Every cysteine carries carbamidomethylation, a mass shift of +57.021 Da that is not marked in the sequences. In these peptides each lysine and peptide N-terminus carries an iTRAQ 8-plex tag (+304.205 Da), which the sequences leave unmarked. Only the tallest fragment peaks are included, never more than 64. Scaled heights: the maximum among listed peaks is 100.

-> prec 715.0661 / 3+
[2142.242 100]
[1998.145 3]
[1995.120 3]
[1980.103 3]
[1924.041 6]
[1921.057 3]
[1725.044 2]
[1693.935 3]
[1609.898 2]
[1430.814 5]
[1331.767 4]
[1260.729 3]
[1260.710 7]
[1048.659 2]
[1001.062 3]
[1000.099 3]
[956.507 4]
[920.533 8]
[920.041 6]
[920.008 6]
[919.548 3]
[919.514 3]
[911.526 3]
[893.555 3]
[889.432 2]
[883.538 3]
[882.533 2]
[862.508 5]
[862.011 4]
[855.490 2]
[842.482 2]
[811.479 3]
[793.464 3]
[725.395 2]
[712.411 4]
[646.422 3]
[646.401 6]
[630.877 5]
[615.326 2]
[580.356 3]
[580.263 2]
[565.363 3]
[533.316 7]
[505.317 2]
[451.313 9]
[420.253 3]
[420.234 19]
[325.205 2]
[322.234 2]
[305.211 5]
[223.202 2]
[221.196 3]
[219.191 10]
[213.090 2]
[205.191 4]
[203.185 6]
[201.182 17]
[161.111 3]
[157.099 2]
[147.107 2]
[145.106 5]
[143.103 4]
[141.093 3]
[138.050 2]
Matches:
1) DLLFVRPDAVFNK picked at isotope +1 - 0.90
Formula: C86[13C]14H160N24[15N]2O25; Matched intensity: 55%; Backbone bonds with an ion: 10 of 12; Protein match: glucose-6-phosphate 1-epimerase (Ahy_Scaffold1g106747, A0A444WRX1); Protein positions: 83-95; Taxon: Arachis hypogaea; Residues the ladder does not order: V5-R6, P7-D8
Ions assigned: 2142.24 precursor; 420.23 b1; 451.31 y1; 533.32 b2; 646.40 b3; 862.51 y12++ M+1; 305.21 cleaved tag; 630.88 b8++; 1430.81 b10; 712.41 y3; 1331.77 b9; 862.01 y12++; 793.46 b4; 565.36 y2; 811.48 y4; 883.54 y5 M+1; 1260.73 b8; 882.53 y5; 1048.66 b6; 505.32 a2; 1609.90 y11

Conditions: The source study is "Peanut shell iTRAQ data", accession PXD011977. Material from Arachis hypogaea was analysed. Conditions of this sample: run type: fraction series; material: shell; extract: high-pH reversed-phase peptide fraction; itraq channels: mixed treatment conditions. For digestion, trypsin was used. Analysis was carried out on TripleTOF 5600.